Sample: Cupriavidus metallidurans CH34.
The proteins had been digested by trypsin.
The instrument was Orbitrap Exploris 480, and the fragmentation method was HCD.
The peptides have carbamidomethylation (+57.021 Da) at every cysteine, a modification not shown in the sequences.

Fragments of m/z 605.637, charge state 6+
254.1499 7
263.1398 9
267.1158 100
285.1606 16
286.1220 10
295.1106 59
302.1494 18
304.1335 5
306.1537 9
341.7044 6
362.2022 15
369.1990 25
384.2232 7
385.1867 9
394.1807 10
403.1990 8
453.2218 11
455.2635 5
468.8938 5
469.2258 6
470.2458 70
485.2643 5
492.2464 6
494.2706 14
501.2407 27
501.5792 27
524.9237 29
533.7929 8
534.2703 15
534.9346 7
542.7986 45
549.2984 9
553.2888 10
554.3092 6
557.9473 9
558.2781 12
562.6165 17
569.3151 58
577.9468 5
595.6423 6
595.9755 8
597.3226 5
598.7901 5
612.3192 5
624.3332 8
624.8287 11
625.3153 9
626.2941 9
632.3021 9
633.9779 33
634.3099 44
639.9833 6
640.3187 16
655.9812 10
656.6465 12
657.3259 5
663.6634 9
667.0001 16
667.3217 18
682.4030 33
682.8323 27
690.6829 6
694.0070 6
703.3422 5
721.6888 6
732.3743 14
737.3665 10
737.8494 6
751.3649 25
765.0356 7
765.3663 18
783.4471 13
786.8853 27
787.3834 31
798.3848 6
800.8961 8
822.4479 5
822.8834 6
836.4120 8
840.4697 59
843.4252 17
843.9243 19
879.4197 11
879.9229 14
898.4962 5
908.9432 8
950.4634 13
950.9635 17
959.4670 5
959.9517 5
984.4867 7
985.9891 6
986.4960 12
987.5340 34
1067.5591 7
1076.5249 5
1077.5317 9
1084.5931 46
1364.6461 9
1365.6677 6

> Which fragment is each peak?
y3 +HGR: 369.1990
y4 +T: 470.2458
y5 +V: 569.3151
y5++: 285.1606
y6 +L: 682.4030
y6++: 341.7044
y7 +T: 783.4471
y8 +G: 840.4697
y9 +F: 987.5340
y9++: 494.2706
y10 +P: 1084.5931
y10++: 542.7986
y10+++: 362.2022
y11++ +Y: 624.3332
b2 +MY: 295.1106
b3 +V: 394.1807
b14++: 822.8834
b15++ +L: 879.4197
b16+++ +H: 632.3021
b17+++ +A: 655.9812
b19+++ +LM: 737.3665
y4-NH3: 453.2218
y8-H2O: 822.4479
y9-H2O++: 485.2643
y10-NH3: 1067.5591
y10-H2O++: 533.7929
a2: 267.1158
internal YV: 263.1398
internal MTA-H2O: 286.1220
internal PFG: 302.1494
internal MTA: 304.1335
internal PAH: 306.1537
internal PFGT: 403.1990
b15++ isotope: 879.9229

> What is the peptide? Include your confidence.
- MYVPAHFEESRPEALHALMTAYPFGTLVTHGR - 99%